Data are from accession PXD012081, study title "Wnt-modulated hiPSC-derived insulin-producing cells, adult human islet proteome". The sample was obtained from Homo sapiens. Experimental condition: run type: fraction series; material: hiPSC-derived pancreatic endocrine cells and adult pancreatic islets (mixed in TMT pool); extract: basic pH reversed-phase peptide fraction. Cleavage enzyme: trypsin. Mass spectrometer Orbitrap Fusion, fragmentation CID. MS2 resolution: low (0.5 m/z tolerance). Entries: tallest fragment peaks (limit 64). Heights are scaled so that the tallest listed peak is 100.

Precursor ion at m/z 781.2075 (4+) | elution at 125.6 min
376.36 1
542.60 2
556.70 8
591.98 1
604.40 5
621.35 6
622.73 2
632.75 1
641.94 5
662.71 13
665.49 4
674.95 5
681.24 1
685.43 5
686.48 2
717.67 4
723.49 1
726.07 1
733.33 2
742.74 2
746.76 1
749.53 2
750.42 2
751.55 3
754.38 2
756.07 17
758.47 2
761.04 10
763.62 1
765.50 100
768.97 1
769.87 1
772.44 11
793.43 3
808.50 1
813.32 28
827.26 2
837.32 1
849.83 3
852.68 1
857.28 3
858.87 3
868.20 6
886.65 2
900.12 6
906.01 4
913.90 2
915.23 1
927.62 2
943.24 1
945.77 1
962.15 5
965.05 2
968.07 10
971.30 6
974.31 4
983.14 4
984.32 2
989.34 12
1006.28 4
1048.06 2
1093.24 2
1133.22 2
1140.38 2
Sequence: [TMT6plex]-IANLLK[TMT6plex]PDK[TMT6plex]EIVQDGDHM[Oxidation]IIR
P(correct): 98%
PTMs: a TMT 6/10/11-plex tag on the N-terminus, a TMT 6/10/11-plex tag on K6, a TMT 6/10/11-plex tag on K9 and oxidation on M18; Chemical formula: C130[13C]12H240N33[15N]3O39S; Precursor error: +2.3 ppm; Share of listed intensity explained: 23%; Bonds covered: 5 of 20; Protein match: Retinol-binding protein 1 (RBP1, P09455); Residues: 33-53; Species: Homo sapiens; Order not shown by the fragments: I1-K6, P7-D8, K9-I11, V12-D14, G15-D16, H17-R21
Ion assignments: [(662.71, "b8 2+"), (685.43, "y5"), (686.48, "y5 isotope"), (756.07, "b14 3+"), (813.32, "b16 3+"), (900.12, "y13 2+"), (962.15, "b11 2+"), (1006.28, "y15 2+"), (1133.22, "b14 2+")]